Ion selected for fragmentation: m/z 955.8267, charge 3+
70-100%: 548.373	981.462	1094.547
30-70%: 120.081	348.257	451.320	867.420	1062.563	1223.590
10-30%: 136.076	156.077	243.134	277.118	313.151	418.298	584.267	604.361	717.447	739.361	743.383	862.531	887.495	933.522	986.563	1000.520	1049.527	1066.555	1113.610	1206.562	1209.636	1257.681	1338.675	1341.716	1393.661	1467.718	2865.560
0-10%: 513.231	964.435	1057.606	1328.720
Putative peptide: (tmtpro)-ADTM(ox)QNIESTIVELGSIFQQLAH, 90%
Mods: a TMTpro tag on the N-terminus and oxidation on M4; Theoretical neutral mass: 2864.4551 Da; Precursor mass error: +1.1 ppm; Taxon: Rattus norvegicus; Observed mass: 2864.458 Da; Residues whose order the peaks leave open: A1-M4, S9-I11, V12-E13, G15-I17, F18-A22
Assigned peaks: y1 = 156.077 | y6 = 743.383 | y9 = 1000.520 | y10 = 1113.610 | y12 = 1341.716 | b4 = 739.361 | b5 = 867.420 | b6 = 981.462 | b7 = 1094.547 | b8 = 1223.590 | b6-NH3 = 964.435 | b8-NH3 = 1206.562 | b10-H2O = 1393.661 | a1 = 348.257 | a7 = 1066.555 | IE internal = 243.134 | Imm-F = 120.081

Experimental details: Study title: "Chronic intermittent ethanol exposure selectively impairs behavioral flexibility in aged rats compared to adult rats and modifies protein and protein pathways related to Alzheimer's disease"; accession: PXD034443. The material is from Rattus norvegicus. Experimental condition: material: hippocampus; time: young adult (8 weeks old at start); tmt mix: ethanol gavage and water gavage rats; fraction: 8. The protease here was trypsin. MS/MS acquired on Q Exactive HF.